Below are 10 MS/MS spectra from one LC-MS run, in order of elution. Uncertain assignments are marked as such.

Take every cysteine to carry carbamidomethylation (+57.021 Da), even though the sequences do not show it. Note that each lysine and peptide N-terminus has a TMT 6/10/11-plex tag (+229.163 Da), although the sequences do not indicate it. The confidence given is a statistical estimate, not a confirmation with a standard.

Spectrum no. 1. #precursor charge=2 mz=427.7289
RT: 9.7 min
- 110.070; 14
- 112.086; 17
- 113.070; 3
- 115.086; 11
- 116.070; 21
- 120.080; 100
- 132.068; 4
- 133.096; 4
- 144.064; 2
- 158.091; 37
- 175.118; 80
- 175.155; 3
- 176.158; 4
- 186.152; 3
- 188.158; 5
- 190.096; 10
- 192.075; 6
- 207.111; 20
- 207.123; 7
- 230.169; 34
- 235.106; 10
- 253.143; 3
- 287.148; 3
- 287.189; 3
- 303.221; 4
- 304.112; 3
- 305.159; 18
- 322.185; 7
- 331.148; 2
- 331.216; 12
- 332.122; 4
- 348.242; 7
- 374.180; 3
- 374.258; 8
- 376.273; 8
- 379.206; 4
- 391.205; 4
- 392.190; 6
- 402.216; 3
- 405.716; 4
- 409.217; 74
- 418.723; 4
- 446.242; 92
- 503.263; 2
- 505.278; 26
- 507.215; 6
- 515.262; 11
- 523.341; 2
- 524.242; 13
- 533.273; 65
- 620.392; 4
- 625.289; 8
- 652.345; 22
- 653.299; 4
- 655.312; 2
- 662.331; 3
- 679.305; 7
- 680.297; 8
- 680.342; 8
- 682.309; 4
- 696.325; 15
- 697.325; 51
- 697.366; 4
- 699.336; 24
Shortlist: unknown
Neutral mass: 853.443 Da

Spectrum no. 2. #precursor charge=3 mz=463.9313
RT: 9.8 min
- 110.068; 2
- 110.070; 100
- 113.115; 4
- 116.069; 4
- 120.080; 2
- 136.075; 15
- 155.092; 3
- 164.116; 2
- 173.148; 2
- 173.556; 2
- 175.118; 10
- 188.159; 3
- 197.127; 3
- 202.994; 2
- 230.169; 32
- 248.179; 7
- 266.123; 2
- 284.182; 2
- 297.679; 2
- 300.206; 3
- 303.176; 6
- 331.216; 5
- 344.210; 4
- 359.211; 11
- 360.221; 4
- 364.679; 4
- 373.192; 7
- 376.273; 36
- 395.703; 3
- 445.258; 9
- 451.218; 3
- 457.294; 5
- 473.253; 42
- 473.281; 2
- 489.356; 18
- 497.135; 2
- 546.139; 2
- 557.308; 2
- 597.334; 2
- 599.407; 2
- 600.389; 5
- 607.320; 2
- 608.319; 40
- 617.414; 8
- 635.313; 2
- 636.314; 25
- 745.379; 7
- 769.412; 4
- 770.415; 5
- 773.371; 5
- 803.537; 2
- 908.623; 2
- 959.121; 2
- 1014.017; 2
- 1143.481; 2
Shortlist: {"ENYHQIK": 0.85}
Modifications: only the fixed ones
Neutral mass: 1388.772 Da
Order not fixed by the main ion series: none
Fragment assignments: 110.070: H immonium; 136.075: Y immonium; 230.169: intact tag; 266.123: int. HQ; 331.216: a1; 359.211: b1; 376.273: y1; 445.258: a2; 451.218: b5++; 473.253: b2; 489.356: y2; 599.407: y3-H2O; 600.389: y3-NH3; 608.319: a3; 617.414: y3; 636.314: b3; 745.379: a4; 773.371: b4

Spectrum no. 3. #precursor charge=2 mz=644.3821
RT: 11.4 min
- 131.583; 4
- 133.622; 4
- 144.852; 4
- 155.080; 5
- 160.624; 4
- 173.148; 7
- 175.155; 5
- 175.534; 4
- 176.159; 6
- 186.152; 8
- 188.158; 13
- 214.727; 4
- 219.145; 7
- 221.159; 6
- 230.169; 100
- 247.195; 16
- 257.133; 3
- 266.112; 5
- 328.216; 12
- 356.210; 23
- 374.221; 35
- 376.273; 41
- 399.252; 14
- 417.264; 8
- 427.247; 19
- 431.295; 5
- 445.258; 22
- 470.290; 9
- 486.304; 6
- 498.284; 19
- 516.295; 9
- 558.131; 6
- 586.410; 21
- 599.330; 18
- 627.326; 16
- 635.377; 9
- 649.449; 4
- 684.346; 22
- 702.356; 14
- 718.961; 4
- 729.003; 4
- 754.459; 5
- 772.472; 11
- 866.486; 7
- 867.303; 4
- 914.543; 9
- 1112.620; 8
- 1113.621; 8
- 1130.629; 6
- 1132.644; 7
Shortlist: no peptide assigned
Neutral mass: 1286.750 Da

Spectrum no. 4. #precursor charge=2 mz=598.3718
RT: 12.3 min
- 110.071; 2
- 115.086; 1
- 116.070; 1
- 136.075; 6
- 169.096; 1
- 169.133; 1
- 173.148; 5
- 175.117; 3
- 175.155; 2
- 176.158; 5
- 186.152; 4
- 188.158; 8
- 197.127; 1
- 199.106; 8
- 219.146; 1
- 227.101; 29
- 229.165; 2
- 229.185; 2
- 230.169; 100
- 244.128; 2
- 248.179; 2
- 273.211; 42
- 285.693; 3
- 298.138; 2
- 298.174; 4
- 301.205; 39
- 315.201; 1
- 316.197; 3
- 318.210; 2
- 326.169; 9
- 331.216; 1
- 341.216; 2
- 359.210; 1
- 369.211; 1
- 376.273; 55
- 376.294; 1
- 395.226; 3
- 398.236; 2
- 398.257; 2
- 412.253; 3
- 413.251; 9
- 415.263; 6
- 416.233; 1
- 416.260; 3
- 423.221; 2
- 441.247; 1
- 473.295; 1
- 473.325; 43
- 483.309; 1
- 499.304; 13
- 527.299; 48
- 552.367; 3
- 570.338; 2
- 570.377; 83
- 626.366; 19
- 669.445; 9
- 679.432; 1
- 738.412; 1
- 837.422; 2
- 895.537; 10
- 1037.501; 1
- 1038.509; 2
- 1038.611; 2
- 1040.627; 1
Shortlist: {"APEVPPK": 0.80}
Neutral mass: 1194.729 Da
Fragment assignments: 169.133: int. VP-CO; 197.127: int. VP; 199.106: int. PE-CO; 227.101: int. PE; 230.169: intact tag; 273.211: a1; 301.205: b1; 326.169: int. PEV; 376.273: y1; 398.257: b2; 423.221: int. PEVP; 473.325: y2; 499.304: a3; 527.299: b3; 552.367: y3-H2O; 570.377: y3; 626.366: b4; 669.445: y4; 895.537: y6

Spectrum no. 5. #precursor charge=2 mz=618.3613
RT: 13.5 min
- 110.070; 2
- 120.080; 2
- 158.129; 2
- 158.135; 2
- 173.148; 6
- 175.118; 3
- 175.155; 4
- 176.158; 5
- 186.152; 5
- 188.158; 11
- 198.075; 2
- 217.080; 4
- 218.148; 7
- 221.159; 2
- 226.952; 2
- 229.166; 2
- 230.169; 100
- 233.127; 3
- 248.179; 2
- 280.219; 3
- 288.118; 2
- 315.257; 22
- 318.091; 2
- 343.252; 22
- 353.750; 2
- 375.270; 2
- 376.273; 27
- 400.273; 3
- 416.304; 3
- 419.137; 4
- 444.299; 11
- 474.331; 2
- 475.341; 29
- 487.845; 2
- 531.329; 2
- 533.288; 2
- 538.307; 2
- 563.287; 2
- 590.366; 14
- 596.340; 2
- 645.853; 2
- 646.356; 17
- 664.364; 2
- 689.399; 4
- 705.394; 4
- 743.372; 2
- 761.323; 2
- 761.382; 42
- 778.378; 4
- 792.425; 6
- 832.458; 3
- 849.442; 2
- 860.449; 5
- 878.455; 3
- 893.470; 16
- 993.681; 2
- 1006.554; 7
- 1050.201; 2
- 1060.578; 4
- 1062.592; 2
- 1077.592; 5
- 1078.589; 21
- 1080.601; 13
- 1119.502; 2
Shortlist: {"LTSDDVK": 0.85}
Modifications: only the fixed ones
Neutral mass: 1234.708 Da
Order not fixed by the main ion series: none
Fragment assignments: 230.169: intact tag; 315.257: a1; 318.091: int. SDD; 343.252: b1; 376.273: y1; 416.304: a2; 419.137: int. TSDD; 444.299: b2; 475.341: y2; 531.329: b3; 590.366: y3; 646.356: b4; 705.394: y4; 743.372: b5-H2O; 761.382: b5; 792.425: y5; 832.458: a6; 860.449: b6; 893.470: y6

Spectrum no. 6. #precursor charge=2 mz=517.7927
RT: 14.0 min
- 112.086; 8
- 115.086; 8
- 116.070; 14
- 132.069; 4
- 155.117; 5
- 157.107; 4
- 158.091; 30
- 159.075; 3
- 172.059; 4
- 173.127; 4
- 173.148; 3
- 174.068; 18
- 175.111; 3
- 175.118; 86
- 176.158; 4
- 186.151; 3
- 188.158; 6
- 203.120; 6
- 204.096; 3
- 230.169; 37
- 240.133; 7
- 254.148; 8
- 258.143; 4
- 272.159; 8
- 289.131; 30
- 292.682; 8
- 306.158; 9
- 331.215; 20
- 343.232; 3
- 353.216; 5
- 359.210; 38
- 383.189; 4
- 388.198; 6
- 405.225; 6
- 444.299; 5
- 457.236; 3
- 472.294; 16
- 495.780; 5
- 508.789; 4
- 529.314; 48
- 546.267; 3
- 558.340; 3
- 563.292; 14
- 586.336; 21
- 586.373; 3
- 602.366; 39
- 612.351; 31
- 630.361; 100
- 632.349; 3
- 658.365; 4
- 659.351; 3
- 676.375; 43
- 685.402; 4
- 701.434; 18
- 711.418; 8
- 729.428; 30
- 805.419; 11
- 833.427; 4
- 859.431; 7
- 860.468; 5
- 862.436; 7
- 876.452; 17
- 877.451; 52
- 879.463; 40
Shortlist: {"ELGTVMR": 0.85}
Modifications: only the fixed ones
Neutral mass: 1033.571 Da
Order not fixed by the main ion series: none
Fragment assignments: 112.086: R-NH3 immonium; 157.107: y1-H2O; 158.091: y1-NH3; 159.075: int. GT; 175.118: y1; 230.169: intact tag; 240.133: int. GTV-H2O; 254.148: int. LGT-H2O; 258.143: int. GTV; 272.159: int. LGT; 289.131: y2-NH3; 306.158: y2; 331.215: a1; 359.210: b1; 388.198: y3-NH3; 405.225: y3; 444.299: a2; 472.294: b2; 508.789: p-H2O++; 529.314: b3; 546.267: y5-NH3; 563.292: y5; 602.366: a4; 612.351: b4-H2O; 630.361: b4; 658.365: y6-H2O; 659.351: y6-NH3; 676.375: y6; 701.434: a5; 711.418: b5-H2O; 729.428: b5; 860.468: b6

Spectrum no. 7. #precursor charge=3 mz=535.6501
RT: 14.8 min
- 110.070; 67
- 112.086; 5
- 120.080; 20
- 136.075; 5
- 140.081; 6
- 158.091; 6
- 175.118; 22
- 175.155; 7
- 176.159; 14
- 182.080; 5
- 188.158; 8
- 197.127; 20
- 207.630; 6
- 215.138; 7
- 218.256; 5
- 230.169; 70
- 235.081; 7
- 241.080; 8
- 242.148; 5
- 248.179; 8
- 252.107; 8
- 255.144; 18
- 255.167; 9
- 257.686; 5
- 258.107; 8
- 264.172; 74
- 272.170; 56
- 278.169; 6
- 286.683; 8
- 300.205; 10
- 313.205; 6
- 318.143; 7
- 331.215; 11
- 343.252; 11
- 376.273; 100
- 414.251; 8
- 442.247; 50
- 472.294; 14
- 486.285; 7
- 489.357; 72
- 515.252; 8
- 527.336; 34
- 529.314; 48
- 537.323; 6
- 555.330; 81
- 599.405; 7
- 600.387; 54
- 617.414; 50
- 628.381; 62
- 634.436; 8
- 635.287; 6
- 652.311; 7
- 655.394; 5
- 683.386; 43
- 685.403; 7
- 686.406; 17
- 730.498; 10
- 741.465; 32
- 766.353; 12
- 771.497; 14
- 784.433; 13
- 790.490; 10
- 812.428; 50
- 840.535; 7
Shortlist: unassigned
Neutral mass: 1603.928 Da

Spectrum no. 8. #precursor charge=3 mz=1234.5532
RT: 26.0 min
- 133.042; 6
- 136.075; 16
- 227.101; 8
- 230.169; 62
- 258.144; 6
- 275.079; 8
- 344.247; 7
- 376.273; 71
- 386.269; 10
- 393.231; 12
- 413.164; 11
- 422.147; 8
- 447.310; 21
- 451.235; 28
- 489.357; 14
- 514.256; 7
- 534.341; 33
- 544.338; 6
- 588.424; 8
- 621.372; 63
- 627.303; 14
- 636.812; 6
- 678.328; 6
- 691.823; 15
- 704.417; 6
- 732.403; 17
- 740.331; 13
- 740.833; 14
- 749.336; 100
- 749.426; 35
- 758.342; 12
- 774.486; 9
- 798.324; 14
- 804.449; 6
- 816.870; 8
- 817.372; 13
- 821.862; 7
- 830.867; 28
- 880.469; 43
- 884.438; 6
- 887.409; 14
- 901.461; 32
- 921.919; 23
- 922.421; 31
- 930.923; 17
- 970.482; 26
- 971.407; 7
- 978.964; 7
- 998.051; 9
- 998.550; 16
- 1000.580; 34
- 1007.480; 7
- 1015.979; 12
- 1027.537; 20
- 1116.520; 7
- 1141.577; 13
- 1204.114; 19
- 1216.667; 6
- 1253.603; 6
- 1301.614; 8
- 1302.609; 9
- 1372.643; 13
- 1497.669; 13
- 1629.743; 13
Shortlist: unidentified
Neutral mass: 3700.638 Da

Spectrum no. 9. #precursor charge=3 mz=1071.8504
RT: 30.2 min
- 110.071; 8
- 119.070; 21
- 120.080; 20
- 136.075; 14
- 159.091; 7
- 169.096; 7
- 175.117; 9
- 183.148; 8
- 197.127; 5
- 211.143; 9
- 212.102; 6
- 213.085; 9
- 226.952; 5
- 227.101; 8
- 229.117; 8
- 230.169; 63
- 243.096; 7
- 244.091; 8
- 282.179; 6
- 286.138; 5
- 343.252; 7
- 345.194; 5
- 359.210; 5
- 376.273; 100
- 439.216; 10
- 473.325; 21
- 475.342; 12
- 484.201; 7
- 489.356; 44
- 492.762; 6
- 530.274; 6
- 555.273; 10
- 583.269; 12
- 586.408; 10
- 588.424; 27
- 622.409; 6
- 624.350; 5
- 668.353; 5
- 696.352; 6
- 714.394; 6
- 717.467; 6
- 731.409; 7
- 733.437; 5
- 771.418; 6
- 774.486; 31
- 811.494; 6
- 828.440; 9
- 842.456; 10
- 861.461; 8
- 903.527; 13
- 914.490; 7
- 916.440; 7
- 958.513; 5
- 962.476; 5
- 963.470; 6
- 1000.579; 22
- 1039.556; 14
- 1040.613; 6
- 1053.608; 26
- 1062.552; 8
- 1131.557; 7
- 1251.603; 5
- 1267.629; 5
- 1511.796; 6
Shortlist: {"LPTYCNTDYDMVPLAVPAVALDSSTDR": 0.55}
Neutral mass: 3212.529 Da
Fragment assignments: 136.075: Y immonium; 175.117: y1; 230.169: intact tag; 343.252: b1; 963.470: y9; 1131.557: y11; 1511.796: y15

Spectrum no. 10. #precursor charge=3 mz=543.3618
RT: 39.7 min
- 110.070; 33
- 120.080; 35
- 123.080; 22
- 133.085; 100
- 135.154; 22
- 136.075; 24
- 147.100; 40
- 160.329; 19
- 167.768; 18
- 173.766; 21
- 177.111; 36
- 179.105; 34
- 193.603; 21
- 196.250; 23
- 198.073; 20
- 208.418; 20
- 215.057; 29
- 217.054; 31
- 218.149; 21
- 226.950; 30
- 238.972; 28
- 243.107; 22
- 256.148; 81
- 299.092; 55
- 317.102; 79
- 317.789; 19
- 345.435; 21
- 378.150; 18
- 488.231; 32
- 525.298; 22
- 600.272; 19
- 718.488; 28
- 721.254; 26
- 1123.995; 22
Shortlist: no peptide assigned
Neutral mass: 1627.064 Da

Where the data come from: Enzymatic digestion was performed using trypsin. Peptide fragmentation: HCD.